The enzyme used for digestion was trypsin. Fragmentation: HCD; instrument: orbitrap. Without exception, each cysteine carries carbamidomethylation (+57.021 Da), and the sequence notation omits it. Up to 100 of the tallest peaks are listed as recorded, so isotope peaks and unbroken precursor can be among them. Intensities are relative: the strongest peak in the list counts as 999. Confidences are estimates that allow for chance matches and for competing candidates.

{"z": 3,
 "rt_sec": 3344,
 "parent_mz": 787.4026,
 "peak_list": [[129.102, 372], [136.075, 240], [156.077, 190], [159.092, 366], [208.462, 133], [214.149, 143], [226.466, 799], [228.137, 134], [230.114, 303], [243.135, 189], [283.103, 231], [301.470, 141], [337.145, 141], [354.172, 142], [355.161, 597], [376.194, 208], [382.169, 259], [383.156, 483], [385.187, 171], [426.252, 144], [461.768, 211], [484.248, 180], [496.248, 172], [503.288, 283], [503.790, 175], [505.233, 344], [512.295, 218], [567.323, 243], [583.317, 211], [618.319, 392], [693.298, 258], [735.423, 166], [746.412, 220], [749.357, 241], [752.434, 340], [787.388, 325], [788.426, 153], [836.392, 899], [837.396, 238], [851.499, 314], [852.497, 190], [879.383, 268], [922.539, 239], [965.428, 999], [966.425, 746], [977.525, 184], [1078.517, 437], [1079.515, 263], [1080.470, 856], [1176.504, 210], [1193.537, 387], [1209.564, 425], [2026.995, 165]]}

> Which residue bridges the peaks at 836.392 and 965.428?
The gap is 129.036, which matches glutamate (E), residue mass 129.043.

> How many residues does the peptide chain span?
21 residues long.

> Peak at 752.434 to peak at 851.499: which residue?
It works out to 99.065, which fits valine (V) (residue mass 99.068).

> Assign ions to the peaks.
376.194 (y3 +NSR), 505.233 (y4 +E), 618.319 (y5 +I), 749.357 (y6 +M), 836.392 (y7 +S), 965.428 (y8 +E), 1078.517 (y9 +L), 1209.564 (y10 +M), 752.434 (b7), 851.499 (b8 +V), 426.252 (b8^2+), 922.539 (b9 +A), 461.768 (b9^2+), 512.295 (b10^2+ +T), 503.288 (b10-H2O^2+), 567.323 (b11-H2O^2+), 230.114 (TQ internal), 243.135 (LE internal), 503.790 (b10-H2O^2+ isotope), 837.396 (y7 isotope), 852.497 (b8 isotope), 966.425 (y8 isotope), 1079.515 (y9 isotope)

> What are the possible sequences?
ENAKPVIVATQMLESMIENSR
Reliability: 0.98

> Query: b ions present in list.
b7, b8, b9 and b10.

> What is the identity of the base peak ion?
That peak, m/z 965.428, is y8: the last 8 residues (ESMIENSR), charge 1+.